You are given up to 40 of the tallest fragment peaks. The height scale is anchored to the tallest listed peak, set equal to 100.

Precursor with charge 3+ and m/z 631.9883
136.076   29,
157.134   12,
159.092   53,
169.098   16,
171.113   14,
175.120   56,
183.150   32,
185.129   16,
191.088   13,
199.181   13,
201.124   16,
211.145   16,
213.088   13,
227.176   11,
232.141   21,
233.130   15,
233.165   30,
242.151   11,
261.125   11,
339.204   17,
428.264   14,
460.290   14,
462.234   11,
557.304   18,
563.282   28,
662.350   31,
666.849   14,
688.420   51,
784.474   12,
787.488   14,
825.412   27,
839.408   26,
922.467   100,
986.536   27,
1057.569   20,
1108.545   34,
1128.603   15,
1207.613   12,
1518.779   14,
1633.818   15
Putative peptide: LFDWGFAASDKVEPVGR (prob. 99%)
Mods: none; Formula: C88H128N22O25; Theoretical neutral mass: 1892.9421 Da; Mass error: +0.5 ppm; Share of listed intensity explained: 34%; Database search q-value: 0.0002; Precursor neutral mass: 1892.943 Da
Fragment ions:
mz,ion
159.092,imm(W)
175.120,y1
232.141,y2
233.165,a2
428.264,y4
557.304,y5
666.849,y13(2+)
784.474,y7
986.536,y9
1057.569,y10
1128.603,y11
1518.779,y14
1633.818,y15

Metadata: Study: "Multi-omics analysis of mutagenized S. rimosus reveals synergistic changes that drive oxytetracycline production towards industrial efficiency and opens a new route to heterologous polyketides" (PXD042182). The sample was taken from Streptomyces rimosus subsp. rimosus. Protease: trypsin. Data acquired on Q Exactive HF. Fragments with a clear isotope pattern were recalculated as singly charged ions.